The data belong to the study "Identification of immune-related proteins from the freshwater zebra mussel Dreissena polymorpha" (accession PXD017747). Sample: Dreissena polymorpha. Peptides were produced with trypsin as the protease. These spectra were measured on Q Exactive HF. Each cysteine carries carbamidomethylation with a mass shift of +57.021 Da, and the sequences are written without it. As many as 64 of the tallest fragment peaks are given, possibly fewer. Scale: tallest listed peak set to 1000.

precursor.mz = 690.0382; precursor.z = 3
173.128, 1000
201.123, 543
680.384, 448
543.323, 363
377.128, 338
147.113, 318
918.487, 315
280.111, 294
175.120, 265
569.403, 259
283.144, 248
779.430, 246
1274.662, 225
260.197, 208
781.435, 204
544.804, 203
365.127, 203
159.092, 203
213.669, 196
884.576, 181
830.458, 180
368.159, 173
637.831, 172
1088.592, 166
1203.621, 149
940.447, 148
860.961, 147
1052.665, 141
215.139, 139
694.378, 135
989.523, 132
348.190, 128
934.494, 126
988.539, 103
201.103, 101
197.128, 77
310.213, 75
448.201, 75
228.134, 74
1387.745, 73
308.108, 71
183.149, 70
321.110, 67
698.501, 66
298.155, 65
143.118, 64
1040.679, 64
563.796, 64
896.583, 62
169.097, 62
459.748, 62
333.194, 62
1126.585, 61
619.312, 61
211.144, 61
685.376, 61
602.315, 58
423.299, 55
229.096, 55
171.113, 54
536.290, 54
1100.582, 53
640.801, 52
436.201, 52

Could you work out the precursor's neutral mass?
Mass (neutral) 2067.093 Da, computed as (m/z − 1.00728) × 3.

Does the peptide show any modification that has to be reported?
No, none to report.

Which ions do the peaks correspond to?
- y1 +R, 175.120
- y5, 543.323
- y6 +H, 680.384
- y7 +T, 781.435
- y8 +H, 918.487
- y8^2+, 459.748
- y10 +GI, 1088.592
- y10^2+, 544.804
- y11 +D, 1203.621
- y11^2+, 602.315
- y12 +A, 1274.662
- y12^2+, 637.831
- y13 +I, 1387.745
- y13^2+, 694.378
- y15^2+ +GL, 779.430
- y16^2+ +Y, 860.961
- y17^2+ +F, 934.494
- b2 +TV, 201.123
- b3 +F, 348.190
- y10-NH3^2+, 536.290
- y13-H2O^2+, 685.376
- a2, 173.128
- internal GL-CO, 143.118
- internal GL, 171.113
- internal FYG, 368.159

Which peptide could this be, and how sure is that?
TVFYGLIADGIHTHPSALR (confidence 0.99)

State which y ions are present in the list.
y1, y5, y6, y7, y8, y10, y11, y12, y13, y15, y16 and y17.

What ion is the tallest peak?
The peak at m/z 173.128 is a2: the first 2 residues (TV), charge 1+, minus CO.

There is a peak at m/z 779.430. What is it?
m/z 779.430 is identified as y15^2+, representing the last 15 residues (GLIADGIHTHPSALR), charge 2+.